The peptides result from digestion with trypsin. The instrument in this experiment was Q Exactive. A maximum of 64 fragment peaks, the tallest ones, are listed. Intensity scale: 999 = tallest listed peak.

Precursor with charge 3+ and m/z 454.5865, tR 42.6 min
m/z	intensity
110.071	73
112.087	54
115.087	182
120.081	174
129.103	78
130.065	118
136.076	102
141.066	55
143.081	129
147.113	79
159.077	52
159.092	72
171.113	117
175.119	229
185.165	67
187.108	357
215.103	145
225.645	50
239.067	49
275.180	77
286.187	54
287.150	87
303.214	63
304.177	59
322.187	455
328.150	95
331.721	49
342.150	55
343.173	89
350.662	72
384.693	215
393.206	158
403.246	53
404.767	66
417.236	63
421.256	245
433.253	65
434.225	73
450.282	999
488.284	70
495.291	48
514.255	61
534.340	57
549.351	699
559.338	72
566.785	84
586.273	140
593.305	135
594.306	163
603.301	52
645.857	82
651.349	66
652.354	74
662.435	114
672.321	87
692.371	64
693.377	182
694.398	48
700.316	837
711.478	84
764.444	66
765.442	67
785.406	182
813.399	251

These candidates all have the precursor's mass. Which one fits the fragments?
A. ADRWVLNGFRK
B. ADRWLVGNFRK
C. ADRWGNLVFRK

Choice C, ADRWGNLVFRK. Matched b and y fragment ions: 6 for A, 6 for B and 14 for C.

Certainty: very strong
Identified fragments:
112.087: immonium R-NH3
120.081: immonium F
129.103: y1-H2O
147.113: y1
159.077: a2
159.092: immonium W
225.645: y3 2+
275.180: y4 2+
286.187: y2-NH3
303.214: y2
304.177: internal-FR
331.721: y5 2+
342.150: b6-NH3 2+
343.173: b3
350.662: b6 2+
403.246: internal-VFR
433.253: y3-NH3
450.282: y3
514.255: internal-RWGN
549.351: y4
586.273: b5
645.857: y10 2+
662.435: y5
672.321: a6
700.316: b6
785.406: a7
813.399: b7